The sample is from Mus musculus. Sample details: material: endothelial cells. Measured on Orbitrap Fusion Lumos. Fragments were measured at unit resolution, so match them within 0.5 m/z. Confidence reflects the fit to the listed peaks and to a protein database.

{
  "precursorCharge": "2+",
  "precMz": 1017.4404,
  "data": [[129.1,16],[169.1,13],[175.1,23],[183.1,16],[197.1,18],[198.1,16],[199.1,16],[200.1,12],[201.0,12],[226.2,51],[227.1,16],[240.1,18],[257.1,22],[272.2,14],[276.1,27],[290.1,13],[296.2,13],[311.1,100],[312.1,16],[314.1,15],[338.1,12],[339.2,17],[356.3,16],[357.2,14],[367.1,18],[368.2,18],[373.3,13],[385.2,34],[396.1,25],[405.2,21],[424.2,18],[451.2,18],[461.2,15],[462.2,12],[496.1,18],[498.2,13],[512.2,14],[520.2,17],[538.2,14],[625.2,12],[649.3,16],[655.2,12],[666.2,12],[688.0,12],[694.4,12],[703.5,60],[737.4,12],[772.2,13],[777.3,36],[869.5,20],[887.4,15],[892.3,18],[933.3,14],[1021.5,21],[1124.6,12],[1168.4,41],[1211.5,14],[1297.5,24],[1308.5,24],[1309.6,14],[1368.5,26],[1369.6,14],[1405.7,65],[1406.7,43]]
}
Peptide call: (-17.03)-QAQLNQAEFEDQEDETR
Probability correct: 99%
Modified residues: cyclisation to pyroglutamate on the N-terminus; Molecular formula: C83H124N24O36; Precursor error: +2.6 ppm; Matched intensity: 36%
Peak labels:
mz,ion
175.1,y1
183.1,b2
276.1,y2
311.1,b3
396.1,a4
405.2,y3
424.2,b4
520.2,y4 or b5-18
538.2,b5
649.3,y5 or b6-17
666.2,b6
737.4,b7
777.3,y6
892.3,y7
1021.5,y8
1168.4,y9
1297.5,y10
1368.5,y11
1369.6,y11 13C